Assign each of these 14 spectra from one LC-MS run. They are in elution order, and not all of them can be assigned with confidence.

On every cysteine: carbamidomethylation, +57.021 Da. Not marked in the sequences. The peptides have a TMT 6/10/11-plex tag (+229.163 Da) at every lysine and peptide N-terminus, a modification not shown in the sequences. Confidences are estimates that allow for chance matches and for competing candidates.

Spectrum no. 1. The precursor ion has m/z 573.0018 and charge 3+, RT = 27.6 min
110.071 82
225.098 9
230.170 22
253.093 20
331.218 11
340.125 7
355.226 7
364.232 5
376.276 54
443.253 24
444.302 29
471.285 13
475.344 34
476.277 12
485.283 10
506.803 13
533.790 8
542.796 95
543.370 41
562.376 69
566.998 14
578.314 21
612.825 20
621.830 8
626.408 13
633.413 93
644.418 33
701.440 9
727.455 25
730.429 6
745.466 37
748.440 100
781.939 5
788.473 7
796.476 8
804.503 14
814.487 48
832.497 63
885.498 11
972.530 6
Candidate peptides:
#1 TLVTTSHDASVK, 99%
Formula: C69[13C]8H131N17[15N]2O24
Labelled peaks: 748.440 is y5, 542.796 is b8++, 633.413 is y4, 110.071 is immonium H, 562.376 is y3, 832.497 is b6, 376.276 is y1, 814.487 is b6-H2O, 543.370 is b3, 745.466 is b5, 475.344 is y2, 644.418 is b4, 444.302 is b2, 727.455 is b5-H2O, 443.253 is y6++, 230.170 is tag ion, 578.314 is b9++, 253.093 is internal HD, 612.825 is b10-H2O++, 804.503 is a6, 566.998 is precursor-H2O+++, 626.408 is b4-H2O, 476.277 is b7-H2O++, 885.498 is y6, 331.218 is b1, 485.283 is b7++, 225.098 is internal SH, 533.790 is b8-H2O++, 621.830 is b10++, 340.125 is internal SHD, 972.530 is y7, 730.429 is y5-H2O

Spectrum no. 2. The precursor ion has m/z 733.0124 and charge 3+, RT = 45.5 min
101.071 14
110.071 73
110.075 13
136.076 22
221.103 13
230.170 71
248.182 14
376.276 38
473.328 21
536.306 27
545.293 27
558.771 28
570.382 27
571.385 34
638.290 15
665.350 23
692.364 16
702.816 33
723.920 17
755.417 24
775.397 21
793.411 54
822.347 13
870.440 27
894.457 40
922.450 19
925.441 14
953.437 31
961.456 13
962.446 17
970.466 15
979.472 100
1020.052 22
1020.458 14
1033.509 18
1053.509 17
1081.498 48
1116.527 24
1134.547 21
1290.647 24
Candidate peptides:
#1 WEFTCQHGEQECK, 99%
Formula: C89[13C]8H143N23[15N]2O29S2
Labelled peaks: 979.472 is y6, 110.071 is immonium H, 230.170 is tag ion, 793.411 is b4, 1081.498 is b6, 376.276 is y1, 702.816 is b9++, 953.437 is b5, 558.771 is y7++, 545.293 is b2, 536.306 is y2, 1116.527 is y7, 665.350 is y3, 775.397 is b4-H2O, 922.450 is y5, 962.446 is y6-NH3, 1053.509 is a6, 692.364 is b3, 638.290 is b8++, 925.441 is a5, 101.071 is immonium Q, 961.456 is y6-H2O

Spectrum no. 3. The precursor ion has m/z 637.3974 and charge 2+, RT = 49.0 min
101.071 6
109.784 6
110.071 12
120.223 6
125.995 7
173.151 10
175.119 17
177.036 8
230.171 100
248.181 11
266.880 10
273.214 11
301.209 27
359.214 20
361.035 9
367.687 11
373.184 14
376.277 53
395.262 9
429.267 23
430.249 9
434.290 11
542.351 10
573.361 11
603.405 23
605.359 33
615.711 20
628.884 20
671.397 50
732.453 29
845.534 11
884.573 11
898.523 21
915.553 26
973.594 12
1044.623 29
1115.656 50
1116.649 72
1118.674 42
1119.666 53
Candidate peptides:
#1 AQLENLK, 98%
Formula: C51[13C]8H102N12[15N]2O16
Labelled peaks: 230.171 is tag ion, 376.277 is y1, 671.397 is b4, 732.453 is y4, 301.209 is b1, 603.405 is y3, 429.267 is b2, 898.523 is b6, 628.884 is precursor-NH3++, 973.594 is y6, 845.534 is y5, 273.214 is a1, 542.351 is b3, 101.071 is immonium Q

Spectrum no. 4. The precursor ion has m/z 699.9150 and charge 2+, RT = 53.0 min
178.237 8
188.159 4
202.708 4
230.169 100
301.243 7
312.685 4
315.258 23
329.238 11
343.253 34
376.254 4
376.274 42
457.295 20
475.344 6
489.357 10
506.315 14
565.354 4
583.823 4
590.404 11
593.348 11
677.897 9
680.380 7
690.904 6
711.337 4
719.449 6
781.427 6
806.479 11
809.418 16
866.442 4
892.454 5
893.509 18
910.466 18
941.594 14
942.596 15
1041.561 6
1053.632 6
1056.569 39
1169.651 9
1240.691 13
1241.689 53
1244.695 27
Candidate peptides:
#1 IYSSETIK, 99%
Formula: C58[13C]8H109N11[15N]2O19
Labelled peaks: 230.169 is tag ion, 376.274 is y1, 1056.569 is y7, 343.253 is b1, 315.258 is a1, 893.509 is y6, 910.466 is b6, 809.418 is b5, 506.315 is b2, 806.479 is y5, 590.404 is y3, 593.348 is b3, 489.357 is y2, 680.380 is b4, 690.904 is precursor-H2O++, 719.449 is y4, 781.427 is a5, 892.454 is b6-H2O, 565.354 is a3

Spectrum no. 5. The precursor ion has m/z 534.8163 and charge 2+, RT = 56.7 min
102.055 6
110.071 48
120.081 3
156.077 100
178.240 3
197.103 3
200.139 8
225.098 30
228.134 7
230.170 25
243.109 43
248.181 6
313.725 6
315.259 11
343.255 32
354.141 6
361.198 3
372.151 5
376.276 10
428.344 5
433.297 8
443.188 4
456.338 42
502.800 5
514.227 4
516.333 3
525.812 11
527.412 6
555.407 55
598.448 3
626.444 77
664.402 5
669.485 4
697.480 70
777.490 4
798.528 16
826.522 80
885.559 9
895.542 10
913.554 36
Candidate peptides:
#1 LLVAAESH, 99%
Formula: C45[13C]4H82N11[15N]O14
Labelled peaks: 156.077 is y1, 826.522 is b6, 626.444 is b4, 697.480 is b5, 555.407 is b3, 110.071 is immonium H, 243.109 is y2, 456.338 is b2, 913.554 is b7, 343.255 is b1, 225.098 is y2-H2O, 230.170 is tag ion, 798.528 is a6, 315.259 is a1, 525.812 is precursor-H2O++, 895.542 is b7-H2O, 885.559 is a7, 527.412 is a3, 102.055 is immonium E, 354.141 is y3-H2O, 428.344 is a2, 372.151 is y3, 514.227 is y5, 669.485 is a5, 443.188 is y4, 598.448 is a4

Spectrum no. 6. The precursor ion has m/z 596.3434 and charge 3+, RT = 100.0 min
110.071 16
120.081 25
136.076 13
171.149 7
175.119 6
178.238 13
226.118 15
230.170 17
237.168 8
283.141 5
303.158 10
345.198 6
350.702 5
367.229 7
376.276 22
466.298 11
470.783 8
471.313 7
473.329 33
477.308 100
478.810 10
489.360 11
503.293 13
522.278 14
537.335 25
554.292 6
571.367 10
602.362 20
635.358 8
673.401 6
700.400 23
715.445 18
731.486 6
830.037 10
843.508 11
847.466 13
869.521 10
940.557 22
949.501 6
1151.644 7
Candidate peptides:
#1 HVAYFPQIVSVAAR, 99%
Formula: C81[13C]4H132N21[15N]O20
Labelled peaks: 537.335 is b3, 120.081 is immonium F, 700.400 is b4, 940.557 is y9, 602.362 is y6, 715.445 is y7, 230.170 is tag ion, 110.071 is immonium H, 226.118 is internal PQ, 136.076 is immonium Y, 503.293 is y5, 847.466 is b5, 843.508 is y8, 466.298 is b2, 470.783 is y9++, 367.229 is b1, 175.119 is y1, 350.702 is b4++

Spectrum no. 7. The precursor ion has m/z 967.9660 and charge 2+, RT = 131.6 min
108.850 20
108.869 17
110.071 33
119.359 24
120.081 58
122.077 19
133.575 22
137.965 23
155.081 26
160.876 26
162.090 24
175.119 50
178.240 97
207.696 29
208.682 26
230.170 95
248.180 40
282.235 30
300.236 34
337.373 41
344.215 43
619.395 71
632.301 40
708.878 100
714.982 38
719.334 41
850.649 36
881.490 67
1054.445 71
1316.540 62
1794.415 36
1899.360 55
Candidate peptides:
#1 NACGSGYDFDVFVVR, 90%
Formula: C83[13C]4H128N21[15N]O26S
Labelled peaks: 230.170 is tag ion, 619.395 is y5, 1054.445 is b8, 881.490 is y7, 1316.540 is b10, 120.081 is immonium F, 175.119 is y1, 344.215 is b1, 719.334 is b5, 632.301 is b4

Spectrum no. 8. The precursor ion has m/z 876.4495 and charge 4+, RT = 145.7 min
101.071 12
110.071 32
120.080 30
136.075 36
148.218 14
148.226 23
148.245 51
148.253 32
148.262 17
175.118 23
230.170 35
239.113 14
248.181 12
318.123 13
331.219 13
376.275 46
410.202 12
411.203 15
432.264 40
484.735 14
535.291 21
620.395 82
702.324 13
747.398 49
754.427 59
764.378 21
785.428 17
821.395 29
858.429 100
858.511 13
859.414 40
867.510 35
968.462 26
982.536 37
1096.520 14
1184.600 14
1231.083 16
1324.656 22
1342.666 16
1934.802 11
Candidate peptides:
#1 GTFNDGFQIEVQGHTDELWGLATHPFK, 90%
Formula: C155[13C]8H238N38[15N]2O46
Labelled peaks: 620.395 is y3, 376.275 is y1, 230.170 is tag ion, 110.071 is immonium H, 120.080 is immonium F, 821.395 is b6, 968.462 is b7, 764.378 is b5, 1231.083 is b20++, 1096.520 is b8, 858.511 is y5, 101.071 is immonium Q

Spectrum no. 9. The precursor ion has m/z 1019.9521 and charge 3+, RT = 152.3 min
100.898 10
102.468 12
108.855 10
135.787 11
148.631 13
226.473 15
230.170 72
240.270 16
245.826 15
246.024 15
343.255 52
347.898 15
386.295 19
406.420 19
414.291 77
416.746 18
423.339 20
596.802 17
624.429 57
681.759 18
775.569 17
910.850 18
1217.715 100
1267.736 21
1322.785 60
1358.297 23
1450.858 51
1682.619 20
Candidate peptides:
#1 LAPIPETQAVAIKEIAIQTNLLPR, 60%
#2 something else, 40%
Labelled peaks: 1217.715 is y20++, 414.291 is b2, 230.170 is tag ion, 1322.785 is y22++, 624.429 is b4, 343.255 is b1, 1358.297 is y23++, 1267.736 is y11, 386.295 is a2

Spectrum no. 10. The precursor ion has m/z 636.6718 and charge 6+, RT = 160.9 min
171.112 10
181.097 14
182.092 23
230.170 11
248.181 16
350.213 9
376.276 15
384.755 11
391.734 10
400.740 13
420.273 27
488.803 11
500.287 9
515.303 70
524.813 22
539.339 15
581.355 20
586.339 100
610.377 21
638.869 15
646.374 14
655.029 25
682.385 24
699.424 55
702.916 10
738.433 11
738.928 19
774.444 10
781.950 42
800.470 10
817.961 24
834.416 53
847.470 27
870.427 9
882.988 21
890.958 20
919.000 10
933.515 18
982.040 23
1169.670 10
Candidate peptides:
#1 VADALTQAVAHM(+15.99)DDLPTAM(+15.99)SALSDLHAYKLR, 45%
#2 VADALTQAVAHMDDLPTAM(+15.99)SALSDLH(+15.99)AYKLR, 10%
#3 something else, 45%
Too few site-determining ions to place the modification firmly.
Labelled peaks (best match): 586.339 is b4, 515.303 is b3, 699.424 is b5, 230.170 is tag ion, 800.470 is b6, 1169.670 is b10

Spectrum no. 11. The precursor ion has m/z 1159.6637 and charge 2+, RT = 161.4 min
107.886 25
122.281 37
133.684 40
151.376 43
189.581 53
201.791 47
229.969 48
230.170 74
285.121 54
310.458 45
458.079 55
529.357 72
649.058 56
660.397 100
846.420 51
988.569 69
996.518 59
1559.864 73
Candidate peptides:
#1 VSLMVTGAAPISSPVLMFLR, 60%
#2 something else, 40%
Labelled peaks: 660.397 is b4, 230.170 is tag ion, 1559.864 is y15, 529.357 is b3, 988.569 is b8

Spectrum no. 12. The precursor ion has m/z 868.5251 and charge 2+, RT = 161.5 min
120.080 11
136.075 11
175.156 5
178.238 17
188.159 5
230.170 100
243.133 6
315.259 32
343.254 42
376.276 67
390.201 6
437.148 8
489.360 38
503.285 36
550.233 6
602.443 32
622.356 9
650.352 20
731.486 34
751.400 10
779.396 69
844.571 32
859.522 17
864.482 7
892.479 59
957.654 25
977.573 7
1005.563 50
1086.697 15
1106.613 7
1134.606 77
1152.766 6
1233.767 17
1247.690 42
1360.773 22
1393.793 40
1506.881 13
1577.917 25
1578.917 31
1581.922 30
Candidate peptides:
#1 ICFELLELLK, 99%
Formula: C76[13C]8H140N14[15N]2O20S
Labelled peaks: 230.170 is tag ion, 1134.606 is b7, 779.396 is b4, 376.276 is y1, 892.479 is b5, 1005.563 is b6, 343.254 is b1, 1247.690 is b8, 1393.793 is y9, 489.360 is y2, 503.285 is b2, 731.486 is y4, 844.571 is y5, 315.259 is a1, 602.443 is y3, 957.654 is y6, 1360.773 is b9, 650.352 is b3, 1233.767 is y8, 859.522 is precursor-H2O++, 1086.697 is y7, 120.080 is immonium F, 751.400 is a4, 622.356 is a3, 437.148 is internal CFE, 977.573 is a6, 864.482 is a5, 1106.613 is a7, 390.201 is internal FEL, 550.233 is internal CFEL, 243.133 is internal EL

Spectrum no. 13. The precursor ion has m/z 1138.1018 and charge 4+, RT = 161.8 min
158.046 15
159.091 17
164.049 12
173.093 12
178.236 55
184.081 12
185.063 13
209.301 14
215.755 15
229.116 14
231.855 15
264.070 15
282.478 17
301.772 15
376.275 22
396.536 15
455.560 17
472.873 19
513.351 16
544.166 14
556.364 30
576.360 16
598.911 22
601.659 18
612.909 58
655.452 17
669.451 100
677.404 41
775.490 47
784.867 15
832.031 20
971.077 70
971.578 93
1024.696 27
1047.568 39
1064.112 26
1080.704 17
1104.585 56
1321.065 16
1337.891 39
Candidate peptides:
#1 GGKPLLSLLPDIYDWPVATENWEQTYGPSWTAEK, 90%
Formula: C204[13C]12H321N44[15N]3O60
Labelled peaks: 669.451 is b9++, 971.578 is b14++ iso1, 971.077 is b14++, 612.909 is b8++, 1104.585 is y8, 775.490 is b11++, 677.404 is y4, 1047.568 is y7, 1337.891 is b9, 556.364 is b7++, 1024.696 is b6, 1064.112 is b15++, 376.275 is y1, 832.031 is b12++, 159.091 is immonium W, 576.360 is y3, 229.116 is internal DI, 173.093 is internal AT

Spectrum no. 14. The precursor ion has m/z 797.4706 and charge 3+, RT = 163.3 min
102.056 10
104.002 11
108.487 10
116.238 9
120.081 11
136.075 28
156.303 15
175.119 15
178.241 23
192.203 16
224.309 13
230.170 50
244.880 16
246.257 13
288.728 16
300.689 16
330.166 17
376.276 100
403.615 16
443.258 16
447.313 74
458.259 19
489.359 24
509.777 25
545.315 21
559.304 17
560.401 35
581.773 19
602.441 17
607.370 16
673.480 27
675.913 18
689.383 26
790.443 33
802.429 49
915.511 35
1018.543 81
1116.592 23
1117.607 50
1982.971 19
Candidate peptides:
#1 MQSLTLDVLGTSELLLAK, 90%
Formula: C101[13C]8H190N22[15N]2O32S
Labelled peaks: 376.276 is y1, 1018.543 is b7, 447.313 is y2, 230.170 is tag ion, 1117.607 is b8, 560.401 is y3, 790.443 is b5, 673.480 is y4, 689.383 is b4, 330.166 is internal TLD, 102.056 is immonium E

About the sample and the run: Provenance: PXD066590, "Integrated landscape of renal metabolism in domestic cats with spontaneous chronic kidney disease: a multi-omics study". The specimen is from Felis catus. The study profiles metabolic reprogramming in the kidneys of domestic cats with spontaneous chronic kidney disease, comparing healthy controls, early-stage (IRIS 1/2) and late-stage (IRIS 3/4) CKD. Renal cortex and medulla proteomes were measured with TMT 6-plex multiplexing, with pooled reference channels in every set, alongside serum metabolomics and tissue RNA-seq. Sample details: material: kidney medulla. Protease used: trypsin. Instrument: Orbitrap Fusion Lumos.